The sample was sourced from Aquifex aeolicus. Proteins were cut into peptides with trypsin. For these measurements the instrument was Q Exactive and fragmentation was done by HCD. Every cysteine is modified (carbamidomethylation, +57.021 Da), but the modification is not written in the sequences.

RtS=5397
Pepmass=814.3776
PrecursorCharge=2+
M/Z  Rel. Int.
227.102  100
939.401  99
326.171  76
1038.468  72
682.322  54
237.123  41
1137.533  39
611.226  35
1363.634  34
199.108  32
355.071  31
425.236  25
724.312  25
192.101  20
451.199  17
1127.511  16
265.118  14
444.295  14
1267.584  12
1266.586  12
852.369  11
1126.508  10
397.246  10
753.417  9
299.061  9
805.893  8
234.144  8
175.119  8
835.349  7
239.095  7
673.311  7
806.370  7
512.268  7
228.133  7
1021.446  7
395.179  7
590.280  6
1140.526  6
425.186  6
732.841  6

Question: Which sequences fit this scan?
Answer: YTPEVVSQICGCSK [99%]

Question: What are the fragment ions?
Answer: 199.108 TP internal, 227.102 PE internal, 234.144 y2, 237.123 a2, 265.118 b2, 326.171 PEV internal, 425.236 PEVV internal, 451.199 y4, 512.268 PEVVS internal, 590.280 b5, 611.226 y5, 673.311 y12-H2O++, 682.322 y12++, 724.312 y6, 732.841 y13++, 835.349 y7-NH3, 852.369 y7, 939.401 y8, 1021.446 y9-NH3, 1038.468 y9, 1137.533 y10, 1266.586 y11, 1267.584 y11 M+1, 1363.634 y12

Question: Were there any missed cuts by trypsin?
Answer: Missed cleavages: none.

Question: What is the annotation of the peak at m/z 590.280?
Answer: m/z 590.280 = b5; the first 5 residues (YTPEV), charge 1+.

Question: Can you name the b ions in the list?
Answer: b2 and b5.